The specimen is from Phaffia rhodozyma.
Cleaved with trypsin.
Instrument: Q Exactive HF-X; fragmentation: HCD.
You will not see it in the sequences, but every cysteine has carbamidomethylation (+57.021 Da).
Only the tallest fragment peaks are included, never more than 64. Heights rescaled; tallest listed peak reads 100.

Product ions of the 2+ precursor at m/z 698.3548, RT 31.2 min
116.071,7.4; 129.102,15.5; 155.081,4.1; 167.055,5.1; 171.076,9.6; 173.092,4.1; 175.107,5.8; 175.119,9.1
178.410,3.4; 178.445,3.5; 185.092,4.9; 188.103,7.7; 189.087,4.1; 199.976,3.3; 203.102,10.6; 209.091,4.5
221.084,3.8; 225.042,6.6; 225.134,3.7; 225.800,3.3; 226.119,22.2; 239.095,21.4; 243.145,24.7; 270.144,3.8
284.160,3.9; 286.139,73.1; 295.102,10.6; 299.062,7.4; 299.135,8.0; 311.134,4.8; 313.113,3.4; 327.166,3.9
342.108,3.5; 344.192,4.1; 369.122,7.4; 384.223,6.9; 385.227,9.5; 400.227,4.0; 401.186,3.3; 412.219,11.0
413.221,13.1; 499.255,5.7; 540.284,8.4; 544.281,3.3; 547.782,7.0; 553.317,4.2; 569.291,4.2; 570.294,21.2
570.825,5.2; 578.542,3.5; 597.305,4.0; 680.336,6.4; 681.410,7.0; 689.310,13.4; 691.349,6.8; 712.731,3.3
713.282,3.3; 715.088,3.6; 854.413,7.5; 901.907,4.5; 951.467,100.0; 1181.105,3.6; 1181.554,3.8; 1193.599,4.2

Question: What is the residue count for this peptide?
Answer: It contains 13 residues.

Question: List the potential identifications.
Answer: TTNKPYGFSGPAR, probability 0.99

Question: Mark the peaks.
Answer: a2 at 175.11 | y1 at 175.12 | b2-18 at 185.09 | b2 at 203.10 | GPA internal at 226.12 | b3-18 at 299.14 | TNK internal at 344.19 | y4 at 400.23 | y10^2 at 540.28 | y11^2 at 597.31 | y7 at 691.35 | y8 at 854.41 | y9 at 951.47 | y11 at 1193.60

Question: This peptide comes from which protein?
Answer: Ca2 /H antiporter VCX1 and related proteins (A0A0F7SFE1), residues 1064 to 1076.